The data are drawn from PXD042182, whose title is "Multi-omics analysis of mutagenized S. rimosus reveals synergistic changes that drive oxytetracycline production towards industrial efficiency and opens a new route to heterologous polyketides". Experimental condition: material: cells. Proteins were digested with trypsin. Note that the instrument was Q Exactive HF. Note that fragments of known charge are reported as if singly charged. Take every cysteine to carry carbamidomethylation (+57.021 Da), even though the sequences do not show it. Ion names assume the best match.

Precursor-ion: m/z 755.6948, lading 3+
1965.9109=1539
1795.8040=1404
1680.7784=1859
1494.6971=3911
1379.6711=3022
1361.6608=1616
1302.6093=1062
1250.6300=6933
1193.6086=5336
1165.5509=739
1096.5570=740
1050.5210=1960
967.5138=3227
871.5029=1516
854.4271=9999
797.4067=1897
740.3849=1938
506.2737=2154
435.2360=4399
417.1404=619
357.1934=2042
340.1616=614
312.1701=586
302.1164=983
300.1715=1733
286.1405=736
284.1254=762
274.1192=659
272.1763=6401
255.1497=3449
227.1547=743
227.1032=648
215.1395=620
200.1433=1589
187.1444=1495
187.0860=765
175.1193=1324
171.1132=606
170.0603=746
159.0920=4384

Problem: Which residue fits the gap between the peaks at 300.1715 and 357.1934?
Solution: It works out to 57.0219, which fits glycine (G) (residue mass 57.0215).

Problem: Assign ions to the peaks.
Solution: 175.1193: y1, 435.2360: y3, 506.2737: y4, 740.3849: y6, 797.4067: y7, 854.4271: y8, 967.5138: y9, 1096.5570: y10, 1193.6086: y11, 1250.6300: y12, 1379.6711: y13, 1494.6971: y14, 1680.7784: y15, 1795.8040: y16, 1965.9109: y18, 300.1715: b2, 357.1934: b3, 1361.6608: y13-H2O, 272.1763: a2, 171.1132: internal LG, 227.1032: internal PE, 274.1192: internal DW-CO, 284.1254: internal EGP, 286.1405: internal GLD, 302.1164: internal DW, 417.1404: internal DWD, 159.0920: imm. W

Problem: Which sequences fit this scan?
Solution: WLGLDWDEGPEIGGPHAPYR
Estimated confidence: very strong, 99%